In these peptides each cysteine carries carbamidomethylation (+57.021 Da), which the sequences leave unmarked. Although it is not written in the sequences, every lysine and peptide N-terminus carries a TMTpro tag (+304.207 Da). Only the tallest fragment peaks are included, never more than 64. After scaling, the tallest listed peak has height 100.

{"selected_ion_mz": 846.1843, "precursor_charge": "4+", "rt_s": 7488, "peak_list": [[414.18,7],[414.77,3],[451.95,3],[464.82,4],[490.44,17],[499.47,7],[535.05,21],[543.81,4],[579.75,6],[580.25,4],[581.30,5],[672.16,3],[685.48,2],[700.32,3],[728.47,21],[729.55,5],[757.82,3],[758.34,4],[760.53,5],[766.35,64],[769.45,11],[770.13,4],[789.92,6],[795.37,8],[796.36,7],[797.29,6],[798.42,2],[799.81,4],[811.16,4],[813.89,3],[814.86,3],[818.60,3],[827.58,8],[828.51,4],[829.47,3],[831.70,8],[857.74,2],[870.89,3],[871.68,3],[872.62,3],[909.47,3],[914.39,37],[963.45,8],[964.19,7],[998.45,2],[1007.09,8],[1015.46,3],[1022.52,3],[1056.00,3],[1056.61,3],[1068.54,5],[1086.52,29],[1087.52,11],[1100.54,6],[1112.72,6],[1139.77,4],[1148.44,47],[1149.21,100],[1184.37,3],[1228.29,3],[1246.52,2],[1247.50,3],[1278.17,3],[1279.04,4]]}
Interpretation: EFFVTSAPWSVIDQQAIHPELN(deam)GATYR, probable
PTMs: deamidation on N22
Formula: C149[13C]7H230N36[15N]2O46
Precursor mass error: +2.3 ppm
Cleavages seen: 9 of 26
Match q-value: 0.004
Source protein: C-terminal-binding protein 2 (Ctbp2, P56546)
Protein's organism: Mus musculus
Measured neutral mass: 3380.708 Da
Peak identities: b2 = 581.30; a3 = 700.32; b3 = 728.47; b3 13C = 729.55; y20(3+) = 766.35; y7 = 795.37; b4 = 827.58; b4 13C = 828.51; y16(2+) = 914.39; y17(2+) = 963.45; y18(2+) = 1007.09; b6 = 1015.46; b7-18 = 1068.54; b7 = 1086.52; b7 13C = 1087.52; y20(2+) = 1148.44; y23(2+) = 1278.17

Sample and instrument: Species: Mus musculus. Sample details: material: retina; mixed conditions: nine mouse strains at 4, 12 and 18 months, both sexes, plus pooled carrier channel. Protease: trypsin. The spectra come from Orbitrap Eclipse, and fragmentation was by CID. Expect fragment mass errors of up to 0.5 m/z.